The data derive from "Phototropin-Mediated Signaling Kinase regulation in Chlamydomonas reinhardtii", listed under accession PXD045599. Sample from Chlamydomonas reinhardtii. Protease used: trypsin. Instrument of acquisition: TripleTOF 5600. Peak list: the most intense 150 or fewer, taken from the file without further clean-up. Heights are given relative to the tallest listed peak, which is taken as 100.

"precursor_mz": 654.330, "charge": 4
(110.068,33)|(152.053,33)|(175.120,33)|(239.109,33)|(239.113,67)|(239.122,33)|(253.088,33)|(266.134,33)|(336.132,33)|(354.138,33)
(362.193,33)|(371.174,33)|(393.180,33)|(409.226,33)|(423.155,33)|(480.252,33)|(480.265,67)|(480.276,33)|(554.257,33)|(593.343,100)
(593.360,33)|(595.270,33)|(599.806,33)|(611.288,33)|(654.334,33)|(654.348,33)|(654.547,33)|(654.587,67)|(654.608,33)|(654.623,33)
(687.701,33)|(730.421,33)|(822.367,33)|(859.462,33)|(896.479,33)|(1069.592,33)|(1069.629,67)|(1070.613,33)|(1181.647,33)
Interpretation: THDSIGLGEDGPTHQPIEHLASFR
Estimated confidence: 0.90
PTMs: none; Monoisotopic mass: 2613.2572 Da; Intensity explained: 33%; Backbone bonds with an ion: 10 of 23; From protein: transketolase (CHLRE_02g080200v5, A8IAN1); Protein positions: 513-536
Identified fragments:
* 175.120 = y1
* 239.113 = b2
* 336.132 = b3-H2O
* 354.138 = b3
* 409.226 = y3
* 423.155 = b4-H2O
* 480.252 = y4
* 554.257 = b5
* 593.343 = y5
* 611.288 = b6
* 859.462 = y7
* 1069.592 = y9